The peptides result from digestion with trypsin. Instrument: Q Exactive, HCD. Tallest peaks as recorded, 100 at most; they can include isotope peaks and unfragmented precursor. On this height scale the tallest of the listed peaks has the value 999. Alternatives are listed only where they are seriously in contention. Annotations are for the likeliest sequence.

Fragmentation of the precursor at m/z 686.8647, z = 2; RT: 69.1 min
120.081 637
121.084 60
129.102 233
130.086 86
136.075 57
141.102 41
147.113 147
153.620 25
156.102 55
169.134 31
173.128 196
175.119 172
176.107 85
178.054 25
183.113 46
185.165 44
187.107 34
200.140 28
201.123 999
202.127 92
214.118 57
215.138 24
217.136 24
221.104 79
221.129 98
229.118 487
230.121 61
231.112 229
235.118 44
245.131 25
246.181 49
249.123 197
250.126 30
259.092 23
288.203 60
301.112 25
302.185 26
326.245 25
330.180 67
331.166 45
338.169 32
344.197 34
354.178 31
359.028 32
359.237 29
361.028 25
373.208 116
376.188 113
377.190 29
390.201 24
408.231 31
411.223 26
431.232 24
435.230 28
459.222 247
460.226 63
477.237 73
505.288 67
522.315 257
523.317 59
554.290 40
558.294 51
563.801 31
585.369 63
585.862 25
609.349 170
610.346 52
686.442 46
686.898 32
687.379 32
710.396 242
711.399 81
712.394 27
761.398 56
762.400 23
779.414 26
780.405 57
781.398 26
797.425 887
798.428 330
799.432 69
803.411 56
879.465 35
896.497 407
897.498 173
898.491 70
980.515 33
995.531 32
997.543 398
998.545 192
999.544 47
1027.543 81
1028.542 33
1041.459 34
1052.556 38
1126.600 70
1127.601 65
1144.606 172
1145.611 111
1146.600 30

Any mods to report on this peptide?
No.

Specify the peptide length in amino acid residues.
A total of 12 residues.

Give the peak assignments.
- 175.119: y1 +R
- 288.203: y2 +I
- 522.315: y4 +PH
- 609.349: y5 +S
- 710.396: y6 +T
- 797.425: y7 +S
- 896.497: y8 +V
- 997.543: y9 +T
- 1144.606: y10 +F
- 229.118: b2 +DI
- 376.188: b3 +F
- 477.237: b4 +T
- 408.231: y3-NH3
- 505.288: y4-NH3
- 779.414: y7-H2O
- 780.405: y7-NH3
- 879.465: y8-NH3
- 980.515: y9-NH3
- 1126.600: y10-H2O
- 563.801: y10-H2O++
- 459.222: b4-H2O
- 558.294: b5-H2O
- 201.123: a2
- 187.107: int(VS)
- 221.129: int(FT-CO)
- 231.112: int(FT-H2O)
- 235.118: int(PH)
- 249.123: int(FT)
- 120.081: imm(F)
- 121.084: imm(F) M+1
- 202.127: a2 M+1
- 230.121: b2 M+1
- 250.126: int(FT) M+1
- 377.190: b3 M+1
- 460.226: b4-H2O M+1
- 523.317: y4 M+1
- 610.346: y5 M+1
- 711.399: y6 M+1
- 798.428: y7 M+1
- 799.432: y7 M+2
- 897.498: y8 M+1
- 998.545: y9 M+1
- 999.544: y9 M+2
- 1127.601: y10-H2O M+1
- 1145.611: y10 M+1

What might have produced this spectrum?
DIFTVSTSPHIR
Match probability: 0.99

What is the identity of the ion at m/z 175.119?
The peak at m/z 175.119 comes from y1, that is, the last residue (R), charge 1+.